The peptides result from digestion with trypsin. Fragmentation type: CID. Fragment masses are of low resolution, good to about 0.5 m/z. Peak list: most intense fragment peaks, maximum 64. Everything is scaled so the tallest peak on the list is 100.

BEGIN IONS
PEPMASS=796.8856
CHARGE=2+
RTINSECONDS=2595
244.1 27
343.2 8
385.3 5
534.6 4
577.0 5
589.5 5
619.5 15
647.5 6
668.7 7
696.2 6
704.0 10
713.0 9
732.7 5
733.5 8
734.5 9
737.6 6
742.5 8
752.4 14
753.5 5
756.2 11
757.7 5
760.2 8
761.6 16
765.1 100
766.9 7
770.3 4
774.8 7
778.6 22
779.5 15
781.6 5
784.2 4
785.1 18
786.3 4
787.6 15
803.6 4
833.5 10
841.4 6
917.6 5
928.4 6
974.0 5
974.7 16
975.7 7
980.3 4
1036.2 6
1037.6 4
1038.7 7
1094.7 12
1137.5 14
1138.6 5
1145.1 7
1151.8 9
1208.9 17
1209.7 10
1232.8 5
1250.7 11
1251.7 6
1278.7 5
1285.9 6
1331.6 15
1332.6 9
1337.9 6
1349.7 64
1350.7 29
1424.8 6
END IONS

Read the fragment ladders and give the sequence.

Taking the precursor at m/z 796.8856 with its charge of 2+, we get a neutral mass of 1591.757 Da.

y ladder (C-terminus first), start = water + proton (19.018):
y2 244.1: +225.1 = perhaps K/Q + P (order unknown)
y(n) 619.5: +375.4 = residues not identified by this step
y(n) 734.5: +115.0 = D
y(n) 833.5: +99.0 = V
y(n) 1037.6: +204.1 = perhaps C + T, or F + G, or G + M(+15.99) (order unknown)
y(n) 1094.7: +57.1 = G
y(n) 1151.8: +57.1 = G
y(n) 1208.9: +57.1 = G
y(n) 1337.9: +129.0 = E
y(n) 1424.8: +86.9 = S
Between the last y ion and the whole peptide (MH+): 168.0 = perhaps A + P (order unknown)

b series read N-terminus first; origin at a proton (1.007):
b(n) 385.3: +384.3 = residues not identified by this step
b(n) 974.7: +589.4 = residues not identified by this step
b(n) 1137.5: +162.8 = Y
b(n) 1250.7: +113.2 = L/I
b(n) 1349.7: +99.0 = V
Difference between MH+ less water and the last b ion: 225.1 = perhaps K/Q + P (order unknown)

Partial sequence: <gap 168.0>SEGGG<gap 204.1>VDYLV<gap 225.1>. L = Leu or Ile.

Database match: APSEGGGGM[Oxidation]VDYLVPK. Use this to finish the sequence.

Gap 168.0 -> AP (168.090)
Gap 204.1 -> GM[Oxidation] (204.057)
Gap 225.1 -> PK (225.148)
Calculated mass 1591.755 Da; observed 1591.757 Da.

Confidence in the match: 99%
Fragment ions:
* 1349.7 = b_14
* 1350.7 = b_14 13C
* 244.1 = y_2
* 1208.9 = y_12
* 974.7 = b_11
* 761.6 = y_15²⁺
* 619.5 = y_5
* 1137.5 = b_12
* 752.4 = y_15-H2O²⁺
* 1094.7 = y_10
* 1250.7 = b_13
* 1209.7 = y_12 13C
* 833.5 = y_7
* 704.0 = y_14-H2O²⁺
* 734.5 = y_6
* 1151.8 = y_11
* 713.0 = y_14²⁺
* 742.5 = b_9-H2O
* 975.7 = b_11 13C
* 1424.8 = y_14
* 1337.9 = y_13
* 841.4 = b_10-H2O
* 1251.7 = b_13 13C
* 1138.6 = b_12 13C
* 385.3 = b_4
* 1037.6 = y_9